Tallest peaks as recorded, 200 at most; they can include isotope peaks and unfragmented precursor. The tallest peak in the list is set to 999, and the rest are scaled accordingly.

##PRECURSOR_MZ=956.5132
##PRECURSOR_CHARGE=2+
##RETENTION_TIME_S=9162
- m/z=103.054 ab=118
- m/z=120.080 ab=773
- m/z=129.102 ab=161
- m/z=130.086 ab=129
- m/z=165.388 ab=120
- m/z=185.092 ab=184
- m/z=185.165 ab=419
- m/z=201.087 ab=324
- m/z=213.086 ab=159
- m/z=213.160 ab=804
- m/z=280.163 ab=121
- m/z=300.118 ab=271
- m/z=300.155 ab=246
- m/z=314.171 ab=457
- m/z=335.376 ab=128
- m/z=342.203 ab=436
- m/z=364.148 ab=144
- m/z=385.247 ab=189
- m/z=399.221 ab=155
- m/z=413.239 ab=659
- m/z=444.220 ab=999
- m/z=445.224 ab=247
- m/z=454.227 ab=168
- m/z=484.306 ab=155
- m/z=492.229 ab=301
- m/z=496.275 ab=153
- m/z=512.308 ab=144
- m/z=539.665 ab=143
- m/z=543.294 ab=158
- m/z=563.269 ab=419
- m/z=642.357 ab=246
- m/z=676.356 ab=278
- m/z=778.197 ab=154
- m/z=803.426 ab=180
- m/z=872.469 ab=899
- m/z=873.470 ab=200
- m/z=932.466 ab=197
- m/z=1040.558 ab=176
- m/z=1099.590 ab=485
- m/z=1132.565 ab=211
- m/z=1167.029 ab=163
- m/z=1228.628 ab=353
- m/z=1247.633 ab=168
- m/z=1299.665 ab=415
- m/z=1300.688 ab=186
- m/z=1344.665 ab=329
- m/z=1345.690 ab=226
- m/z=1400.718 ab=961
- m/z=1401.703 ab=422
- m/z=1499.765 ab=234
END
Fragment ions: [(492.23, "y4"), (563.27, "y5"), (676.36, "y6"), (872.47, "y8"), (1099.59, "y10"), (1228.63, "y11"), (1299.67, "y12"), (1400.72, "y13"), (1499.77, "y14"), (213.16, "b2"), (342.20, "b3"), (413.24, "b4"), (512.31, "b5"), (1040.56, "b10"), (129.10, "y1-18"), (130.09, "y1-17"), (185.17, "a2"), (385.25, "a4"), (201.09, "internal EA"), (300.16, "internal EAV"), (314.17, "internal LEA"), (454.23, "internal ENLP"), (873.47, "y8 iso1")]
Matches:
1. VLEAVTAENLPVLATDEK 90%
PTMs: none; Elemental formula: C84H142N20O30; Calculated mass: 1911.0201 Da; Mass error: -4.3 ppm; Share of listed intensity explained: 58%

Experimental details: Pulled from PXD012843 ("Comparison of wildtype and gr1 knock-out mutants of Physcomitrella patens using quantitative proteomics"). Organism(s): Physcomitrium patens. Sample conditions: material: protonema; treatment: high light; time: 1 h; mixed genotypes: wild type background (plastid roGFP2 sensor line) and gr1 knockout. The peptides come from proteins digested with trypsin. The spectra come from Q Exactive, and fragmentation was by HCD.